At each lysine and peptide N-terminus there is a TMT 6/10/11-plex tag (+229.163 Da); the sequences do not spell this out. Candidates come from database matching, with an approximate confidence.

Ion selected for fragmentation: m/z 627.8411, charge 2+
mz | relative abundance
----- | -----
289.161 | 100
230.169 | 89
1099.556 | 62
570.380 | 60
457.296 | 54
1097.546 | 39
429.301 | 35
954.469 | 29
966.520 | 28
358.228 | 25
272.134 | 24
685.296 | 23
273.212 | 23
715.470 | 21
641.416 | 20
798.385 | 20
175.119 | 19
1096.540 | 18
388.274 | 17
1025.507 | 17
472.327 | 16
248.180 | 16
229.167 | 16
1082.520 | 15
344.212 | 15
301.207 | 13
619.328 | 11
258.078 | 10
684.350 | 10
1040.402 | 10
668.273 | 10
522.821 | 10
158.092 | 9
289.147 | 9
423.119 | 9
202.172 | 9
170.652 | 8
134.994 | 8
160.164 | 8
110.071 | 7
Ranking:
  AGVLAGH[+15.9949]DNR - medium, 70%
Peaks accounted for:
175.12  y1 +R
289.16  y2 +N
685.30  y6
798.39  y7 +L
954.47  y9 +GV
301.21  b1 +A
358.23  b2 +G
457.30  b3 +V
570.38  b4 +L
641.42  b5 +A
966.52  b8 +GH[+15.9949]D
158.09  y1-NH3
272.13  y2-NH3
668.27  y6-NH3
273.21  a1
429.30  a3
619.33  parent-NH3++
110.07  imm(H)
230.17  tag ion

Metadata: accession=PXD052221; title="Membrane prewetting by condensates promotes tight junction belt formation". The sample was sourced from Canis lupus familiaris. Sample conditions: strain: MDCK-II. Proteins were digested with trypsin. Which instrument? Orbitrap Fusion Lumos.